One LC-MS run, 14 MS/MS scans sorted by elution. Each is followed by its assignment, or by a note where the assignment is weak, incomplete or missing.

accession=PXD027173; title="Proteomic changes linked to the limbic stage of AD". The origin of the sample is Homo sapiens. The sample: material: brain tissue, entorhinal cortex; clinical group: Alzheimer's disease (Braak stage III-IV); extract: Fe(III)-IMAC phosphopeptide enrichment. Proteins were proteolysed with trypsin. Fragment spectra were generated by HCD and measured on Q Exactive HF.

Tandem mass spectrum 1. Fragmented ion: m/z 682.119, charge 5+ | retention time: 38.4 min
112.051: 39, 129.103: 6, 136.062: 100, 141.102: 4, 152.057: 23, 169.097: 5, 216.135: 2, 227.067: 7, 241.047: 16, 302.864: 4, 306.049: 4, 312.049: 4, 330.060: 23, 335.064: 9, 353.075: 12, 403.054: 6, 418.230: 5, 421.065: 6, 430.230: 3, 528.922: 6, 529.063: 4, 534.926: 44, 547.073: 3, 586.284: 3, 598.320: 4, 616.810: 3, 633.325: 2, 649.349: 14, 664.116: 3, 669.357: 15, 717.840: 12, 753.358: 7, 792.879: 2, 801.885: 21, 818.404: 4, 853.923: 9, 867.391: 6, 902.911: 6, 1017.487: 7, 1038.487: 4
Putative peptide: KTEAPAAPAAQETKS[Phospho]DGAPASDSKPGSSEAAPSSK
Assignment confidence: 60%
Also possible: KTEAPAAPAAQET[Phospho]KSDGAPASDSKPGSSEAAPSSK (prob. 30%)
Too few site-determining ions to place the modification firmly.
From protein: Brain acid soluble protein 1 (BASP1, P80723)
Explained peaks under the best match: y4 418.230, y11 1017.487, y13²⁺ 616.810, y15²⁺ 717.840, y16²⁺ 753.358, y17²⁺ 801.885, y17³⁺ 534.926, b4 430.230, b6 598.320, b7 669.357, b17²⁺ 867.391, b18²⁺ 902.911, y1-H2O 129.103, y2-H2O 216.135, y17-H2O²⁺ 792.879, b17-H3PO4²⁺ 818.404, b18-H3PO4²⁺ 853.923, int PASDSK 586.284

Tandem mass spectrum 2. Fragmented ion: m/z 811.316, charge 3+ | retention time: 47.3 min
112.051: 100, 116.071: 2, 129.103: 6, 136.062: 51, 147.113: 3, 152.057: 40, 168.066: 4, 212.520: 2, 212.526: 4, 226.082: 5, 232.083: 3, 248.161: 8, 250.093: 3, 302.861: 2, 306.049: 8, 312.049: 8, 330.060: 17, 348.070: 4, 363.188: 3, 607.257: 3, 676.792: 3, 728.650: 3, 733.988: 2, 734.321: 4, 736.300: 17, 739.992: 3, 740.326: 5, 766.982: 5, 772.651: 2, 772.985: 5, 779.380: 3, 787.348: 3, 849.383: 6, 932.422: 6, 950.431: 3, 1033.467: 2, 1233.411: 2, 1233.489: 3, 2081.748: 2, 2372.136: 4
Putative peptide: S[Phospho]DGVKESSES[Phospho]TNTTIEDEDTK
Assignment confidence: 15%
Also possible: SDGVKES[Phospho]SES[Phospho]TNTTIEDEDTK (prob. 10%); S[Phospho]DGVKESS[Phospho]ESTNTTIEDEDTK (prob. 10%); S[Phospho]DGVKES[Phospho]SESTNTTIEDEDTK (prob. 5%)
Too few site-determining ions to place the modification firmly.
Explained peaks under the best match: y1 147.113, y2 248.161, y3 363.188, y5 607.257, y6 736.300, y7 849.383, y8 950.431, y1-H2O 129.103, y2-NH3²⁺ 116.071, y8-H2O 932.422, y9-H2O 1033.467

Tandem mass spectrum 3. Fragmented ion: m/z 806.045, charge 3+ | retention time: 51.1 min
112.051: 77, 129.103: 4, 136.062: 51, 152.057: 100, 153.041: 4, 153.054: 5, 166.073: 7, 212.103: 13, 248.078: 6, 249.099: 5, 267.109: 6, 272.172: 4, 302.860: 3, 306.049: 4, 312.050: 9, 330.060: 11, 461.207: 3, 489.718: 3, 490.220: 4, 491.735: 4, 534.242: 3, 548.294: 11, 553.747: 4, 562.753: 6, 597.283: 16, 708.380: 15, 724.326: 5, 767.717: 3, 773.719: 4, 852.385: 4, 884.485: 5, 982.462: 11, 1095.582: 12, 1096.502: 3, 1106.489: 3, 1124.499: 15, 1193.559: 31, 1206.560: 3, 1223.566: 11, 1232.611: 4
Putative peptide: EHASIDAQSGAGVPNPSTSAS[Phospho]PKK
Assignment confidence: 55%
Also possible: EHASIDAQSGAGVPNPSTS[Phospho]ASPKK (prob. 15%); EHASIDAQSGAGVPNPS[Phospho]TSASPKK (prob. 10%); EHASIDAQSGAGVPNPST[Phospho]SASPKK (prob. 5%)
Too few site-determining ions to place the modification firmly.
From protein: NAD-dependent protein deacetylase sirtuin-2 (SIRT2, Q8IXJ6)
Explained peaks under the best match: y9 982.462, y9²⁺ 491.735, y10 1096.502, y11 1193.559, y11²⁺ 597.283, b2 267.109, b7 724.326, b8 852.385, b11²⁺ 534.242, b12 1124.499, b12²⁺ 562.753, b13 1223.566, y1-H2O 129.103, y9-H3PO4 884.485, y11-H3PO4 1095.582, y11-H3PO4²⁺ 548.294, b2-H2O 249.099, b9-H2O²⁺ 461.207, b10-H2O²⁺ 489.718, b12-H2O 1106.489, b12-H2O²⁺ 553.747, b10-H2O²⁺ iso1 490.220

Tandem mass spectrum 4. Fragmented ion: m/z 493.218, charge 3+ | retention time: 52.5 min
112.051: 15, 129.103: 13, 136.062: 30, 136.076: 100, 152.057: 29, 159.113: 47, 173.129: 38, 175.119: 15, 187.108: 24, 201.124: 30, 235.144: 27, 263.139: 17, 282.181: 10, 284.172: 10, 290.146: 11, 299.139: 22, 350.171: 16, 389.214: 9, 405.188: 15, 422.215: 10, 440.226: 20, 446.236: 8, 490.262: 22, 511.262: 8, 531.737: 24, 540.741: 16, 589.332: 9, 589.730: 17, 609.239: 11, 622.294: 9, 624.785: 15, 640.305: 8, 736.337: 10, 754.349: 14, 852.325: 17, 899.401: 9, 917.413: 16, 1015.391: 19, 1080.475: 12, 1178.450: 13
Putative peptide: ISVYYNEASS[Phospho]HK
Assignment confidence: 75%
Also possible: ISVYYNEAS[Phospho]SHK (prob. 25%)
Too few site-determining ions to place the modification firmly.
From protein: Tubulin beta-3 chain (TUBB3, Q13509)
Explained peaks under the best match: y2 284.172, y5 609.239, y7 852.325, y8 1015.391, y9 1178.450, y9²⁺ 589.730, b2 201.124, y1-H2O 129.103, y4-H3PO4 440.226, y5-H3PO4 511.262, y6-H3PO4 640.305, y7-H3PO4 754.349, y8-H3PO4 917.413, y9-H3PO4 1080.475, y9-H3PO4²⁺ 540.741, b3-H2O 282.181, a2 173.129, int SV-CO 159.113, int SV 187.108, int VY-CO 235.144, int VY 263.139, int SVY 350.171, Imm-Y 136.076

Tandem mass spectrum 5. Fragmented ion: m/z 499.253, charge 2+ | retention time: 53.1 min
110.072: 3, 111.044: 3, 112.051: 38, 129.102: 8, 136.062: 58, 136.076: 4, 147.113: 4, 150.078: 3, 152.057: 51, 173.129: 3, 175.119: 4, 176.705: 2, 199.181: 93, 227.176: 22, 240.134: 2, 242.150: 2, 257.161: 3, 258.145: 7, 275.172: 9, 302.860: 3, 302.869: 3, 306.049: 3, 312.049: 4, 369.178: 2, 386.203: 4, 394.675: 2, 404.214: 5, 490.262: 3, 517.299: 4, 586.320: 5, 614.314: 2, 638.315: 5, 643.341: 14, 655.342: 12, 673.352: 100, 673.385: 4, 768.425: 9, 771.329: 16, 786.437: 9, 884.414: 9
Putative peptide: IISS[Phospho]IEQK
Assignment confidence: 75%
Also possible: IIS[Phospho]SIEQK (prob. 20%)
Too few site-determining ions to place the modification firmly.
From protein: 14-3-3 protein epsilon (YWHAE, P62258)
Explained peaks under the best match: y1 147.113, y2 275.172, y3 404.214, y4 517.299, y6 771.329, y7 884.414, b2 227.176, y1-H2O 129.102, y2-H2O 257.161, y2-NH3 258.145, y3-H2O 386.203, y5-H3PO4 586.320, y6-H3PO4 673.352, y7-H3PO4 786.437, a2 199.181

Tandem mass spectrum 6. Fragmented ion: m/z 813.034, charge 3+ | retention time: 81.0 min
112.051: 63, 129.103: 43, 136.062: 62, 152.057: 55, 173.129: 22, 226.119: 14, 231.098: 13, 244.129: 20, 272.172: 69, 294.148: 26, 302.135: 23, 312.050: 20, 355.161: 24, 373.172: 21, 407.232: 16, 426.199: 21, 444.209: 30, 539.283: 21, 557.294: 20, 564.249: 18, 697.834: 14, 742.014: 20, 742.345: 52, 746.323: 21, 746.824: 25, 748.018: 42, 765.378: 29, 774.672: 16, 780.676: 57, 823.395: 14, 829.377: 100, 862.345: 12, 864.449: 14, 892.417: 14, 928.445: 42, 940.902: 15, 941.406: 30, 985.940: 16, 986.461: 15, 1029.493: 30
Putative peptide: AATEALGEKS[Phospho]PDSATVSGYDIM[Oxidation]K
Assignment confidence: 65%
Also possible: AATEALGEKSPDS[Phospho]ATVSGYDIM[Oxidation]K (prob. 25%)
Too few site-determining ions to place the modification firmly.
From protein: Myosin phosphatase Rho-interacting protein (MPRIP, Q6WCQ1)
Explained peaks under the best match: y2 294.148, y3 407.232, y6 742.345, y7 829.377, y8 928.445, y9 1029.493, y17²⁺ 940.902, b3 244.129, b4 373.172, b5 444.209, b6 557.294, y1-H2O 129.103, y7-CH4SO 765.378, y8-CH4SO 864.449, b3-H2O 226.119, b4-H2O 355.161, b5-H2O 426.199, b6-H2O 539.283, b15-H2O²⁺ 746.323, int TE 231.098, int ATE 302.135, b15-H2O²⁺ iso1 746.824, y17²⁺ iso1 941.406

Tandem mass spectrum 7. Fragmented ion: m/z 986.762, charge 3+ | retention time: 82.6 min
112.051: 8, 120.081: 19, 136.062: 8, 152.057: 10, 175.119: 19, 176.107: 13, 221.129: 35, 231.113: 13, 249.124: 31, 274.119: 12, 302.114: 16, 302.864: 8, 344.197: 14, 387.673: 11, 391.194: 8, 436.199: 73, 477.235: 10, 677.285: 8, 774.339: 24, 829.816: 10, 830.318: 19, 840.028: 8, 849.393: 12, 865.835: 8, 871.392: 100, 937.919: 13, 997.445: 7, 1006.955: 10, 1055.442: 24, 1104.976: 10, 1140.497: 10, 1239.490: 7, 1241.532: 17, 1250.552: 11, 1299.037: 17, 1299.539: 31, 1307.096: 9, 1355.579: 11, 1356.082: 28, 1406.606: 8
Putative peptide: FTIDSDAVSASSPEKES[Phospho]QQPPGGGDTDR
Assignment confidence: 45%
Also possible: FTIDSDAVSASS[Phospho]PEKESQQPPGGGDTDR (prob. 30%); FTIDSDAVSAS[Phospho]SPEKESQQPPGGGDTDR (prob. 10%)
Too few site-determining ions to place the modification firmly.
From protein: Rho guanine nucleotide exchange factor TIAM1 (TIAM1, Q13009)
Explained peaks under the best match: y1 175.119, y3 391.194, y7 677.285, y8 774.339, y8²⁺ 387.673, y9 871.392, y9²⁺ 436.199, y20²⁺ 1055.442, y21²⁺ 1104.976, y22²⁺ 1140.497, y24²⁺ 1241.532, y25²⁺ 1299.037, y26²⁺ 1355.579, b2 249.124, b4 477.235, b8 849.393, b2-H2O 231.113, b3-H2O 344.197, a2 221.129, Imm-F 120.081, y25²⁺ iso1 1299.539, y26²⁺ iso1 1356.082

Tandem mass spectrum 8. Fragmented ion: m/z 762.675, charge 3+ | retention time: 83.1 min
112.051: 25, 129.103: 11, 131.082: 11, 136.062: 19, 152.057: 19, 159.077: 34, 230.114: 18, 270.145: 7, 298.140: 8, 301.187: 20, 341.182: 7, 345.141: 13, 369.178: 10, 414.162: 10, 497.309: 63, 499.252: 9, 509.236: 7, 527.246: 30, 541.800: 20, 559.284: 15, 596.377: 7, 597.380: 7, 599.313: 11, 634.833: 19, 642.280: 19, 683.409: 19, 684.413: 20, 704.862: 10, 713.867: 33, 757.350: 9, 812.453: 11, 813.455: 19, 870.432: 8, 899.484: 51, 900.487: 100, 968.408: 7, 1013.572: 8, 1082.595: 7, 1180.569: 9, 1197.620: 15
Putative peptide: SDSQQAVKS[Phospho]PPLLES[Phospho]PDATR
Assignment confidence: 35%
Also possible: S[Phospho]DSQQAVKSPPLLES[Phospho]PDATR (prob. 15%); SDS[Phospho]QQAVKSPPLLES[Phospho]PDATR (prob. 10%)
Too few site-determining ions to place the modification firmly.
Explained peaks under the best match: y5 559.284, y8 968.408, y7-H3PO4 757.350, y8-H3PO4 870.432

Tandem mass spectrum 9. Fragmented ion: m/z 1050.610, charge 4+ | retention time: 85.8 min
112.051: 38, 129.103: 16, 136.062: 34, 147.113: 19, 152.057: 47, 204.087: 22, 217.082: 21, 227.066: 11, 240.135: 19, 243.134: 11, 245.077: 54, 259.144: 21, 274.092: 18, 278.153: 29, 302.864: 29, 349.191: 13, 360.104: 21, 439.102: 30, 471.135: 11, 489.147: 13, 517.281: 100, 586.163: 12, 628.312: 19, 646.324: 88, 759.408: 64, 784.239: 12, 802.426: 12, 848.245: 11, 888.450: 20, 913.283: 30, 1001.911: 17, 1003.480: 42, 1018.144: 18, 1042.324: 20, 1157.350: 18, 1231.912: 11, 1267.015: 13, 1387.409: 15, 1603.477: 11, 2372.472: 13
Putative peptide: KEDS[Phospho]DEEEDDDSEEDEEDDEDEDEDEDEIEPAAMK
Assignment confidence: 90%
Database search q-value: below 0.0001 | From protein: Nucleolin (NCL, P19338)
Explained peaks: y1 147.113, y2 278.153, y3 349.191, y5 517.281, y5²⁺ 259.144, y6 646.324, y7 759.408, y8 888.450, y9 1003.480, b6 784.239, b7 913.283, b8 1042.324, b9 1157.350, b11 1387.409, b13 1603.477, y1-H2O 129.103, y6-H2O 628.312, b2-H2O 240.135, int SE 217.082, int ED-H2O 227.066, int EI 243.134, int ED 245.077, int EDD 360.104, int EEDD 489.147

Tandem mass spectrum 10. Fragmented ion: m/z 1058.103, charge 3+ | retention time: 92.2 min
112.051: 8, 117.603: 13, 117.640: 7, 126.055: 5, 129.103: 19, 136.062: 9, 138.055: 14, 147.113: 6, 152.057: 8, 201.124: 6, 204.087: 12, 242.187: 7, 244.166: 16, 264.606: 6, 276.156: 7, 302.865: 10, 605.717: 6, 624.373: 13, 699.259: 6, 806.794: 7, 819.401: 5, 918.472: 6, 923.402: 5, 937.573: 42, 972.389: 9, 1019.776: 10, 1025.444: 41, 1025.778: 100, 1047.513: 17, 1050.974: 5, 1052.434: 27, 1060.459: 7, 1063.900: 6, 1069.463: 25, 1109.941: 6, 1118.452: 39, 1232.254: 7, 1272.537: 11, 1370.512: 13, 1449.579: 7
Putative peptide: REFITGDVEPTDAESEWHS[Phospho]ENEEEEK
Assignment confidence: 80%
Also possible: REFITGDVEPTDAES[Phospho]EWHSENEEEEK (prob. 10%)
Too few site-determining ions to place the modification firmly.
From protein: Nucleosome assembly protein 1-like 4 (NAP1L4, Q99733)
Explained peaks under the best match: y1 147.113, y2 276.156, y9²⁺ 605.717, y12²⁺ 806.794, b7 819.401, b8 918.472, b9 1047.513, y1-H2O 129.103, prec-H3PO4³⁺ 1025.444, prec-NH3³⁺ 1052.434, prec-H3PO4³⁺ iso1 1025.778

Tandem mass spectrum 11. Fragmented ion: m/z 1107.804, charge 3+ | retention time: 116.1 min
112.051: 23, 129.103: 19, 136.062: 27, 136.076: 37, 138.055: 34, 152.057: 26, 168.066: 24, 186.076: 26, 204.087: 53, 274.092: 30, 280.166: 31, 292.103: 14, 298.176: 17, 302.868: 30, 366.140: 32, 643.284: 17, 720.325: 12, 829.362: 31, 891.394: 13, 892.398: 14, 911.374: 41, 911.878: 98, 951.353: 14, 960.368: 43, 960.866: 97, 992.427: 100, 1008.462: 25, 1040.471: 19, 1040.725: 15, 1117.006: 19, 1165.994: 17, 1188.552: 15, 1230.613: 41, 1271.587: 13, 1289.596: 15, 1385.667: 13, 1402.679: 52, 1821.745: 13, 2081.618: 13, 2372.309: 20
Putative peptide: HFTEQWYPVTLPTGSGGSGGM[Oxidation]GS[Phospho]GGGGGSGGGSGGK
Assignment confidence: 30%
Also possible: HFTEQWYPVTLPTGSGGS[Phospho]GGM[Oxidation]GSGGGGGSGGGSGGK (prob. 15%); HFTEQWYPVTLPTGS[Phospho]GGSGGM[Oxidation]GSGGGGGSGGGSGGK (prob. 10%)
Too few site-determining ions to place the modification firmly.
Explained peaks under the best match: y10 720.325, y13 891.394, y25²⁺ 960.368, b5 643.284, b6 829.362, b7 992.427, b9 1188.552, b10 1289.596, b11 1402.679, y1-H2O 129.103, y25-H3PO4 1821.745, y25-H3PO4²⁺ 911.374, y25-H2O²⁺ 951.353, b10-H2O 1271.587, int PVT-H2O 280.166, int PVT 298.176, Imm-Y 136.076, y13 iso1 892.398, y25²⁺ iso1 960.866

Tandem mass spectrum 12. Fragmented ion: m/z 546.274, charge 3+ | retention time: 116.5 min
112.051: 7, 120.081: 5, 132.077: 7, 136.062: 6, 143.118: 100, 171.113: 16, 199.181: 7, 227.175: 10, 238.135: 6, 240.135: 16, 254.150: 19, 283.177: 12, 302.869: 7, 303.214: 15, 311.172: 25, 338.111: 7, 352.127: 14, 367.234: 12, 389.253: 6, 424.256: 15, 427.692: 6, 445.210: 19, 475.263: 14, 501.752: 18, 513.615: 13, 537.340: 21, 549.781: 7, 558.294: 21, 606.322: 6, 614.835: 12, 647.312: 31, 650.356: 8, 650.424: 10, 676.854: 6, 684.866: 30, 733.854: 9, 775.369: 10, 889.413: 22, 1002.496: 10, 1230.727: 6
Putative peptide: GIS[Phospho]ALLLNQGDGDRK
Assignment confidence: 99%
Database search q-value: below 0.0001 | From protein: Sodium/calcium exchanger 2 (SLC8A2, Q9UPR5)
Explained peaks: y2 303.214, y4 475.263, y4²⁺ 238.135, y6 647.312, y7 775.369, y8 889.413, y8²⁺ 445.210, y9 1002.496, y9²⁺ 501.752, y10²⁺ 558.294, y11²⁺ 614.835, y12²⁺ 650.356, y13²⁺ 733.854, b2 171.113, b3 338.111, y10-NH3²⁺ 549.781, y11-NH3²⁺ 606.322, y13-H3PO4²⁺ 684.866, b3-H3PO4 240.135, b4-H3PO4 311.172, b5-H3PO4 424.256, b6-H3PO4 537.340, b7-H3PO4 650.424, a2 143.118, prec-H3PO4³⁺ 513.615, int LL-CO 199.181, int LL 227.175, int IS[Phospho]A 352.127

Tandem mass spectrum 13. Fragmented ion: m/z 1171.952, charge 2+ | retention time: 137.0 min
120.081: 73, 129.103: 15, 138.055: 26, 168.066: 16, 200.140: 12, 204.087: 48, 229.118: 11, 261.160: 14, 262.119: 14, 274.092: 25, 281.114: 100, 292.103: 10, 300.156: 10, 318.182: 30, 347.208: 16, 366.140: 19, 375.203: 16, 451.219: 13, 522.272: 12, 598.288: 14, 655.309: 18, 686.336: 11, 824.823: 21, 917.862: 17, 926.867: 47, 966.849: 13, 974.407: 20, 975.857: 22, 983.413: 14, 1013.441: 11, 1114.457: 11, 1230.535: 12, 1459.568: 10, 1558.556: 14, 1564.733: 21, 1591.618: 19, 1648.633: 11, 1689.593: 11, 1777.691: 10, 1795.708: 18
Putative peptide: VEAKEES[Phospho]EESDEDMGFGLFD
Assignment confidence: 65%
Also possible: VEAKEESEES[Phospho]DEDMGFGLFD (prob. 25%)
Too few site-determining ions to place the modification firmly.
Explained peaks under the best match: y2 281.114, y4 451.219, y5 598.288, y6 655.309, b2 229.118, b3 300.156, b6 686.336, b9-H3PO4 1013.441, b13-H3PO4 1459.568, b17-NH3²⁺ 966.849, int GFG 262.119, int FGL 318.182, int GFGL 375.203, Imm-F 120.081

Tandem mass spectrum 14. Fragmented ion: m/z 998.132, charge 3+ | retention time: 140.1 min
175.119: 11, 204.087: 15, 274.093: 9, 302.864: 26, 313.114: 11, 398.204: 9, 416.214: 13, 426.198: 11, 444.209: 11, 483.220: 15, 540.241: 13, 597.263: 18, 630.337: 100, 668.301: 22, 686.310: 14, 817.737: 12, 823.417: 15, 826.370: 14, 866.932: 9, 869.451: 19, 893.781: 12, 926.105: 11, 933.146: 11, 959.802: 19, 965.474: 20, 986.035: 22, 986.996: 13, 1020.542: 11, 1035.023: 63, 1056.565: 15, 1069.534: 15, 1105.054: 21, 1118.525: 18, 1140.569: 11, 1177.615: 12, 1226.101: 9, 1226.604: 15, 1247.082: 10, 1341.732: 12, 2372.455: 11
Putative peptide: ESGGLGGGAAS[Phospho]PPAASPFLGLHIAS[Phospho]PPNFR
Assignment confidence: 90%
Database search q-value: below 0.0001 | From protein: C-Jun-amino-terminal kinase-interacting protein 1 (MAPK8IP1, Q9UQF2)
Explained peaks: y1 175.119, y5 630.337, y9 1118.525, y14²⁺ 823.417, y15²⁺ 866.932, y19²⁺ 1035.023, y28³⁺ 926.105, b5 444.209, b9 686.310, y9-H3PO4 1020.542, y19-H3PO4²⁺ 986.035, y20-H3PO4²⁺ 1069.534, y21-H3PO4²⁺ 1105.054, y22-H3PO4²⁺ 1140.569, y25-H3PO4²⁺ 1226.101, b4-H2O 313.114, b5-H2O 426.198, b6-H2O 483.220, b7-H2O 540.241, b8-H2O 597.263, b9-H2O 668.301, b11-H3PO4 826.370, a5 416.214, prec-H3PO4³⁺ 965.474, y25-H3PO4²⁺ iso1 1226.604